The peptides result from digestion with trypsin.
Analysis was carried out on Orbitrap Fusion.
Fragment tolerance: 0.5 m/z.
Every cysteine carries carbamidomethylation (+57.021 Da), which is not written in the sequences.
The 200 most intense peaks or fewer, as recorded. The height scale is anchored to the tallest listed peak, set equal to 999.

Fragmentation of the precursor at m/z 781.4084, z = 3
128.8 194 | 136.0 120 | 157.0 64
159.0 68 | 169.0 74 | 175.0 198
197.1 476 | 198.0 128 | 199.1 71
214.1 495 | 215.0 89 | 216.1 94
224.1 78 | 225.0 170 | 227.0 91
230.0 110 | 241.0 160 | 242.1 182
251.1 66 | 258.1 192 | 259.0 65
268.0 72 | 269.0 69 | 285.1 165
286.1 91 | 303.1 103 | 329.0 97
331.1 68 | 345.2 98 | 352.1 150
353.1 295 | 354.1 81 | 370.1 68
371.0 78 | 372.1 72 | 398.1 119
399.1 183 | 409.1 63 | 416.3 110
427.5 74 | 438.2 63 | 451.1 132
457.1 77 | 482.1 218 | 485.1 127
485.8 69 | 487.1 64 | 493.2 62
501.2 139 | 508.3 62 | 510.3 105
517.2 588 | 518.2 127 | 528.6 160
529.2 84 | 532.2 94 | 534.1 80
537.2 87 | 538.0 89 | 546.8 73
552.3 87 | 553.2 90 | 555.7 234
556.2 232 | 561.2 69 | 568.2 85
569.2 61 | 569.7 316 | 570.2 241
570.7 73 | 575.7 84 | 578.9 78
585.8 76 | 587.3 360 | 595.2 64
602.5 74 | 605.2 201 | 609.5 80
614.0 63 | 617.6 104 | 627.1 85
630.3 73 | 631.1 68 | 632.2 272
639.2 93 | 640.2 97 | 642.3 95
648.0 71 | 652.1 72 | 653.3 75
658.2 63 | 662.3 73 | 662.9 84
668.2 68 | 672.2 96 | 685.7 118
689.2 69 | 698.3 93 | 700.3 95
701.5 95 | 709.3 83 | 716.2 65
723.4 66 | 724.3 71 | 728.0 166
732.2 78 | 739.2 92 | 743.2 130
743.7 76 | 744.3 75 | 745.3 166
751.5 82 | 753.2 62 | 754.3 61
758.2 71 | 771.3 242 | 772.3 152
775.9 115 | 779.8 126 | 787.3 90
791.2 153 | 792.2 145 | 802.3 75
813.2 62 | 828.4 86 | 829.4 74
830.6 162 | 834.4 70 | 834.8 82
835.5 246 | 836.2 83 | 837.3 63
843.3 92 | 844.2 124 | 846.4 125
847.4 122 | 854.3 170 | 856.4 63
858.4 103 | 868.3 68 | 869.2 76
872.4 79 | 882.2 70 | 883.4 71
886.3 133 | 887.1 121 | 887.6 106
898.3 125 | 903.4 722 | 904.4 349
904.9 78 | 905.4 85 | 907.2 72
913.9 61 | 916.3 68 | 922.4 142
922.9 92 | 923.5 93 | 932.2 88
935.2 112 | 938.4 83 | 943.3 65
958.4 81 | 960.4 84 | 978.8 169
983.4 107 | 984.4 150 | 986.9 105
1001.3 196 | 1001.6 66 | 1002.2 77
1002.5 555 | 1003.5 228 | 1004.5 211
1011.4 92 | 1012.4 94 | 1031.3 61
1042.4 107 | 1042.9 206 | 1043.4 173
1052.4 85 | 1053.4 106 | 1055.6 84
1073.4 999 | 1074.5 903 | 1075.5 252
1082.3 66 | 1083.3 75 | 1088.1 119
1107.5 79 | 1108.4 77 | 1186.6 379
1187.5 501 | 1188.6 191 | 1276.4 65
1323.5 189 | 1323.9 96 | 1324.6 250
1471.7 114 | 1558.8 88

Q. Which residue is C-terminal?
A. Arginine (R).

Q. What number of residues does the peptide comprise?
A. The peptide is 21 residues long.

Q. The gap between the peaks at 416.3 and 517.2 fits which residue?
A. The gap is 100.9, which matches threonine (T), residue mass 101.0.

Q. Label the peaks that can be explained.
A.
175.0 y1+ +R
303.1 y2+ +Q
416.3 y3+ +L
517.2 y4+ +T
632.2 y5+ +D
745.3 y6+ +L
846.4 y7+ +T
903.4 y8+ +G
1002.5 y9+ +V
1073.4 y10+ +A
537.2 y10++
1186.6 y11+ +L
843.3 y15++
922.4 y17++ +AS
986.9 y18++ +E
1107.5 y20++ +LQ
242.1 b2+ +QL
370.1 b3+ +Q
570.2 b5+ +EA
872.4 b8+ +SQS
157.0 y1-H2O+
285.1 y2-H2O+
398.1 y3-H2O+
224.1 b2-H2O+
225.0 b2-NH3+
352.1 b3-H2O+
353.1 b3-NH3+
482.1 b4-NH3+
553.2 b5-NH3+
639.2 b6-H2O+
640.2 b6-NH3+
569.7 b10-H2O++
214.1 a2+
354.1 b3-NH3+ 13C
518.2 y4+ 13C
904.4 y8+ 13C
1003.5 y9+ 13C

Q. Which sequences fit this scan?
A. QLQEASQSFHLAVGTLDTLQR [confident]

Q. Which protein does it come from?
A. MotA/TolQ/ExbB proton channel domain-containing protein (Tery_2737, Q111A3), residues 385 to 405.

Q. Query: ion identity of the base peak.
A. It is y10+ at m/z 1073.4: the last 10 residues (AVGTLDTLQR), charge 1+.